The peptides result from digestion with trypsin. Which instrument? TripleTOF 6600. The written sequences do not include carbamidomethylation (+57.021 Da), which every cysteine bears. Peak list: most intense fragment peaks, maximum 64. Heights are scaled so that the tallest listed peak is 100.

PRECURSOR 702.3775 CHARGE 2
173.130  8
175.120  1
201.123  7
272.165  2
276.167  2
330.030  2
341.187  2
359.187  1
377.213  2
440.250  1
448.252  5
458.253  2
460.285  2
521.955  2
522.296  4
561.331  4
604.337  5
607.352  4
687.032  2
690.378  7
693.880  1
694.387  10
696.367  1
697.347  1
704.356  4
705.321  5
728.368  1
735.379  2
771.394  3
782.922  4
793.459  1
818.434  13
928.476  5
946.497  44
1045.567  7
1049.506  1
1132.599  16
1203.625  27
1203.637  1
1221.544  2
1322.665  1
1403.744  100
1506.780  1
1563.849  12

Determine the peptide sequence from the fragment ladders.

The neutral mass calculated from the precursor m/z 702.3775 and charge 2+ is 1402.740 Da.

y ladder, starting at 19.018 for water plus a proton, read from the C-terminus:
y1 175.120: +156.102 = R
y2 276.167: +101.047 = T
y3 377.213: +101.046 = T
y4 448.252: +71.039 = A
y5 561.331: +113.079 = L/I
y6 690.378: +129.047 = E
y7 818.434: +128.056 = Q
y8 946.497: +128.063 = Q
y9 1045.567: +99.070 = V
y10 1132.599: +87.032 = S
y11 1203.637: +71.038 = A
Remainder from the last y ion to MH+: 200.11 = tentatively L/I + S, or T + V, order unknown

Beginning at a proton (1.007), read the b ions from the N-terminus:
b2 201.123: +200.116 = tentatively L/I + S, or T + V, order unknown
b3 272.165: +71.042 = A
b4 359.187: +87.022 = S

Result: {200.116}ASVQQELATTR, incomplete where a mass is shown. Any L could be I.

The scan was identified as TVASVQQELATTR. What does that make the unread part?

200.116: TV, 200.116 by calculation
Total: 1402.742 Da calculated, 1402.740 Da from the precursor.

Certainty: confident
Assigned peaks:
precursor: 1403.74
y8: 946.50
y10: 1132.60
y7: 818.43
a2: 173.13
y9: 1045.57
y6: 690.38
b2: 201.12
y4: 448.25
y8-H2O: 928.48
y5: 561.33
y3: 377.21
b3: 272.17
b4-H2O: 341.19
y2: 276.17
b7-H2O: 696.37
b5-H2O: 440.25
b7-NH3: 697.35
y1: 175.12
b4: 359.19
y11: 1203.64